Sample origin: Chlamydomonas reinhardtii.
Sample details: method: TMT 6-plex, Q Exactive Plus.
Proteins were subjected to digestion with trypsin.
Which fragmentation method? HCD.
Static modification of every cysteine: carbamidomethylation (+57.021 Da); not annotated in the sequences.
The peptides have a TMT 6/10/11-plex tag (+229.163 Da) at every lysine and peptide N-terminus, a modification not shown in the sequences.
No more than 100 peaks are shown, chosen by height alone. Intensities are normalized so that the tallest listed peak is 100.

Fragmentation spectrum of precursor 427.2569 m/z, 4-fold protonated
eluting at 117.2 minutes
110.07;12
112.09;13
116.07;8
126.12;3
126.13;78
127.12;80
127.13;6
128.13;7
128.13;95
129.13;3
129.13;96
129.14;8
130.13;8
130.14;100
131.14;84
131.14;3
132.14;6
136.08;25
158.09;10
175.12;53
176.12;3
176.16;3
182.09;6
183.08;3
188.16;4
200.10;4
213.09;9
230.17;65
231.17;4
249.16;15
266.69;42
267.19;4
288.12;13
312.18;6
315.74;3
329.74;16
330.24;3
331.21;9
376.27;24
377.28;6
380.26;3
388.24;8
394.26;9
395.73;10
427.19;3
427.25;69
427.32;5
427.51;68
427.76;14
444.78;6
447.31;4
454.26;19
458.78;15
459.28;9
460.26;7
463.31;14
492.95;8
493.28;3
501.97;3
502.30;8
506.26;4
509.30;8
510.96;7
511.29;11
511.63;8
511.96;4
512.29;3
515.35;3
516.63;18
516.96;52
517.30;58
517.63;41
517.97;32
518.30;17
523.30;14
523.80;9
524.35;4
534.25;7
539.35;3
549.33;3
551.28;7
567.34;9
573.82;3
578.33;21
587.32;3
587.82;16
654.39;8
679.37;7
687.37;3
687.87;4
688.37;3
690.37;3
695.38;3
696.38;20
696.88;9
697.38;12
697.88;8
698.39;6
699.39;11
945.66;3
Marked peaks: 112.09 = imm(R-NH3), 126.12 = tag reporter, 126.13 = tag reporter, 127.12 = tag reporter, 127.13 = tag reporter, 128.13 = tag reporter, 128.13 = tag reporter, 129.13 = tag reporter, 129.13 = tag reporter, 129.14 = tag reporter, 130.13 = tag reporter, 130.14 = tag reporter, 131.14 = tag reporter, 131.14 = tag reporter, 132.14 = tag reporter M+1, 158.09 = y1-NH3, 175.12 = y1, 176.12 = y1 M+1, 230.17 = cleaved tag, 231.17 = cleaved tag M+1, 266.69 = y2++, 267.19 = y2++ M+1, 329.74 = b2++, 330.24 = b2++ M+1, 331.21 = y3++, 394.26 = b3++, 395.73 = y4++, 427.25 = p++++, 427.51 = p++++ M+1, 427.76 = p++++ M+2, 458.78 = b4++, 459.28 = b4++ M+1, 460.26 = y5++, 515.35 = y2-NH3, 523.30 = b5++, 523.80 = b5++ M+1, 587.82 = b6++
Putative peptide: AKEEEEKR
Estimated confidence: 99%
Runners-up: n/a
Mass error: +0.4 ppm; Share of listed intensity explained: 62%; Source protein: Flagellar associated protein (CHLRE_03g171900v5, A0A2K3DX53); Residues: 253-260; Order not fixed by the main ion series: A1-K2